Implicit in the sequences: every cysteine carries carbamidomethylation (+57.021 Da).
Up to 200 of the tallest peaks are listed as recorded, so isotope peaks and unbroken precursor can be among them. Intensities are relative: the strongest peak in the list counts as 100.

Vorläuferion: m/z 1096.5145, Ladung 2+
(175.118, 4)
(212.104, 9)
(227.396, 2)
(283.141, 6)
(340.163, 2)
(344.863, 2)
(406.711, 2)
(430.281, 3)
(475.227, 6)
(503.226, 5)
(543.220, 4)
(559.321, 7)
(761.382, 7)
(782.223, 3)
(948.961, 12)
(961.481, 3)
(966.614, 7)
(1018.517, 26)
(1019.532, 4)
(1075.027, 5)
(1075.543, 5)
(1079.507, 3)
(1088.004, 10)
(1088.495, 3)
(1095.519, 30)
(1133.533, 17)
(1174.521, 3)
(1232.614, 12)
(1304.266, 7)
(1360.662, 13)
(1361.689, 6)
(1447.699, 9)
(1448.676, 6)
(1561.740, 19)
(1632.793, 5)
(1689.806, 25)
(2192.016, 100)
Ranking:
- PNAGYGANSGAVDGSLSDEAALR, probability 0.99
Explained intensity: 74%; Bond coverage: 16 of 22; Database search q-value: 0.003
Peak assignments: 175.12 is y1+; 212.10 is b2+; 283.14 is b3+; 340.16 is b4+; 430.28 is y4+; 503.23 is b5+; 543.22 is b6-NH3+; 559.32 is y5+; 761.38 is y7+; 961.48 is y9+; 1018.52 is y10+; 1088.00 is parent-NH3++; 1133.53 is y11+; 1174.52 is b13+; 1232.61 is y12+; 1360.66 is y14+; 1447.70 is y15+; 1561.74 is y16+; 1632.79 is y17+; 1689.81 is y18+; 2192.02 is parent+

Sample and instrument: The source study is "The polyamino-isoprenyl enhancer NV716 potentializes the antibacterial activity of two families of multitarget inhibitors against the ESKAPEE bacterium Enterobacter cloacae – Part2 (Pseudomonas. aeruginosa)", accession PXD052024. Source species: Pseudomonas aeruginosa BWHPSA046. Experimental condition: strain: PAO1; material: total cell lysate; extract: streptavidin enrichment of desthiobiotin-clicked proteins. Protease used: trypsin. Spectra were acquired on Q Exactive Plus. Processing: isotope clusters collapsed and converted to charge 1; other peaks left as measured.